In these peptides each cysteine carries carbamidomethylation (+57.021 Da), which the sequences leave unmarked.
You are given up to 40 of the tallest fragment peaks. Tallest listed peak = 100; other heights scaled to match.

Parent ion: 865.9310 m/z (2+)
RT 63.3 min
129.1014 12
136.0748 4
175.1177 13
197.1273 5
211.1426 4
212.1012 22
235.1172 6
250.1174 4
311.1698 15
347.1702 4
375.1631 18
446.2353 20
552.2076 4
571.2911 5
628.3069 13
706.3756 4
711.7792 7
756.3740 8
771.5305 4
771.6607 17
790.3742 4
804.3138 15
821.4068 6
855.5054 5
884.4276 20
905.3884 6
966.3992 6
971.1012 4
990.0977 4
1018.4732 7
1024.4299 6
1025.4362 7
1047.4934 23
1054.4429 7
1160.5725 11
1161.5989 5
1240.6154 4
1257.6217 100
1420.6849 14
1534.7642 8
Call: VPNYPLYQQGGPQNR [99%]
Modifications: none
Calculated monoisotopic mass: 1729.8536 Da
Mass error: -3.6 ppm
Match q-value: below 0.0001
Taxon: Mytilus edulis
Interpreted peaks:
129.1014 12 (?)
136.0748 4 (imm Y)
175.1177 13 (y1)
197.1273 5 (b2)
211.1426 4 (int. PL)
212.1012 22 (int. PN)
235.1172 6 (?)
250.1174 4 (?)
311.1698 15 (b3)
347.1702 4 (?)
375.1631 18 (int. PNY)
446.2353 20 (?)
552.2076 4 (?)
571.2911 5 (b5)
628.3069 13 (y6)
706.3756 4 (?)
711.7792 7 (?)
756.3740 8 (y7)
771.5305 4 (?)
771.6607 17 (?)
790.3742 4 (?)
804.3138 15 (?)
821.4068 6 (?)
855.5054 5 (?)
884.4276 20 (y8)
905.3884 6 (?)
966.3992 6 (?)
971.1012 4 (?)
990.0977 4 (?)
1018.4732 7 (?)
1024.4299 6 (?)
1025.4362 7 (?)
1047.4934 23 (y9)
1054.4429 7 (?)
1160.5725 11 (b10)
1161.5989 5 (?)
1240.6154 4 (y11-NH3)
1257.6217 100 (y11)
1420.6849 14 (y12)
1534.7642 8 (?)

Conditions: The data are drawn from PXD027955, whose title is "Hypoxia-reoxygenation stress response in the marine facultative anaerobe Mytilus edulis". The specimen is from Mytilus edulis. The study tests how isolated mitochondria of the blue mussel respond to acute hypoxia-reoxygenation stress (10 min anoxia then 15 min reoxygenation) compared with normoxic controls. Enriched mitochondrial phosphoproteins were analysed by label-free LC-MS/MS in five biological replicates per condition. Cleaved with trypsin. Instrument for these spectra: Q Exactive.